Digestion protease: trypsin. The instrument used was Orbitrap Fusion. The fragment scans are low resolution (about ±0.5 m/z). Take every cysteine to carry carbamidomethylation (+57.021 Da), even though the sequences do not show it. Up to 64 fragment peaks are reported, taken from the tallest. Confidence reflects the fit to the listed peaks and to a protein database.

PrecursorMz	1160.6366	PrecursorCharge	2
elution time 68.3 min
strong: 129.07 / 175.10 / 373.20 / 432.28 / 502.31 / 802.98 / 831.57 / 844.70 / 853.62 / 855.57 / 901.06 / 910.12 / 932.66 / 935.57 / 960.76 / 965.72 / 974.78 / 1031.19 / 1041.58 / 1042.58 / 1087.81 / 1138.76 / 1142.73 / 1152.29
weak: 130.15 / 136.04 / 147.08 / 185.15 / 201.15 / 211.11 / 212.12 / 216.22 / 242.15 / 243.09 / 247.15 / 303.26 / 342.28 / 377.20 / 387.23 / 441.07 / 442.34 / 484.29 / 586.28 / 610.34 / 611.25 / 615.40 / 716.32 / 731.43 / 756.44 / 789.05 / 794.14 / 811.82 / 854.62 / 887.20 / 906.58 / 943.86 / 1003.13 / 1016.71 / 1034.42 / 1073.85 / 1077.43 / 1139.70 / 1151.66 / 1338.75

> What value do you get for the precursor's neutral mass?
Result 2319.259 Da; calc: (m/z − 1.00728) × 2.

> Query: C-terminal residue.
It is lysine (K).

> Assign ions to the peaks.
129.07,a1 or y1-H2O
147.08,y1
242.15,y2-H2O
373.20,y3
432.28,b3
484.29,y4-H2O
502.31,y4
610.34,b5-H2O
615.40,y5
716.32,y6
756.44,b6
802.98,b14^2+
844.70,b15-H2O^2+
853.62,y7
854.62,y7 13C
855.57,b7
901.06,b16-H2O^2+
910.12,b16^2+
974.78,b17^2+
1031.19,b18^2+
1041.58,b9
1073.85,y19-H2O^2+
1087.81,b19^2+
1138.76,b10
1139.70,b10 13C
1151.66,precursor-H2O^2+
1338.75,b12

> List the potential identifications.
1. RFQPVQVGEPTVEHTIEILK (very high, 99%)

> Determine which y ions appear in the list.
y1, y3, y4, y5, y6 and y7.

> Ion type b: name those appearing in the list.
b3, b6, b7, b9, b10, b12, b14, b16, b17, b18 and b19.